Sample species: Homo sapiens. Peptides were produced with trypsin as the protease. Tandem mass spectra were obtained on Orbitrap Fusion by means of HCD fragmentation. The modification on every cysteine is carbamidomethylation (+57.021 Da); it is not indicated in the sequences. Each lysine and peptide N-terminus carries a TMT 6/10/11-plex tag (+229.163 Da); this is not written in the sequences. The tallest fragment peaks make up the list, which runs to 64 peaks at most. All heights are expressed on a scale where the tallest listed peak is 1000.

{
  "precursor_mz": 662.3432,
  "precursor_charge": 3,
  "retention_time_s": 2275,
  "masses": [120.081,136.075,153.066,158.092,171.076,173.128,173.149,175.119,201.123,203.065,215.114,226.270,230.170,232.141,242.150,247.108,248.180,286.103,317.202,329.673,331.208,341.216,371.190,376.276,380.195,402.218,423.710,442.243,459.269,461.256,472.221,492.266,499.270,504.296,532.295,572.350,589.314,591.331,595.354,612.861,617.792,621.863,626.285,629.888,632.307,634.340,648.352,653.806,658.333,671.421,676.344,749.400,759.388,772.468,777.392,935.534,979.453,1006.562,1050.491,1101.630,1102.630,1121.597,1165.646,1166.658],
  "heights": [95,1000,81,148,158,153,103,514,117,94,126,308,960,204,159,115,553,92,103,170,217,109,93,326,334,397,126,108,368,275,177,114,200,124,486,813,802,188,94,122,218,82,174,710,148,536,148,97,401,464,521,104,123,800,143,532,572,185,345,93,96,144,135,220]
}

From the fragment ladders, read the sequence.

Given a precursor m/z of 662.3432 and a charge of 3+, the neutral mass equals 1984.008 Da.

Start at 19.018 (water plus a proton) and follow the y series from the C-terminus:
y1 175.119: +156.101 = R
y2 232.141: +57.022 = G
y3 331.208: +99.067 = V
y4 459.269: +128.061 = Q
y5 572.350: +113.081 = L/I
y6 671.421: +99.071 = V
y7 772.468: +101.047 = T
y8 935.534: +163.066 = Y
y9 1006.562: +71.028 = A
y10 1121.597: +115.035 = D
Subtracting the last y ion from MH+: 863.42 = an unassigned stretch

Take a proton (1.007) as the start and read the b series from the N-terminus:
b1 317.202: +316.195 = S with the terminal +229.16
b3 461.256: +144.054 = maybe G + S; order not shown
b4 532.295: +71.039 = A
b5 589.314: +57.019 = G
b6 676.344: +87.030 = S
b7 777.392: +101.048 = T
b9 979.453: +202.061 = maybe A + M, or D + S; order not shown
b10 1050.491: +71.038 = A

Given the precursor mass, the b ion at 777.392 and the y ion at 1121.597 break bonds that are 87.03 apart: S

That gives S<144.054>AGSTSDAYTVLQVGR; these steps do not settle the rest. Read L as L or I.

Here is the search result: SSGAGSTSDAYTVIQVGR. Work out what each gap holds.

144.054 Da is SG, whose residues add up to 144.053.
Its calculated mass is 1984.006 Da, and the precursor gives 1984.008.

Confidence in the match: confident, 99%
Explained peaks:
  175.119 y1
  232.141 y2
  331.208 y3
  459.269 y4
  572.350 y5
  671.421 y6
  772.468 y7
  935.534 y8
  1006.562 y9
  1121.597 y10
  317.202 b1
  461.256 b3
  532.295 b4
  589.314 b5
  676.344 b6
  777.392 b7
  979.453 b9
  1050.491 b10
  158.092 y1-NH3
  215.114 y2-NH3
  442.243 y4-NH3
  658.333 b6-H2O
  759.388 b7-H2O
  504.296 a4
  648.352 a6
  749.400 a7
  173.128 int. TV-CO
  201.123 int. TV
  203.065 int. SD
  242.150 int. IQ
  341.216 int. VIQ
  136.075 immonium Y
  230.170 intact tag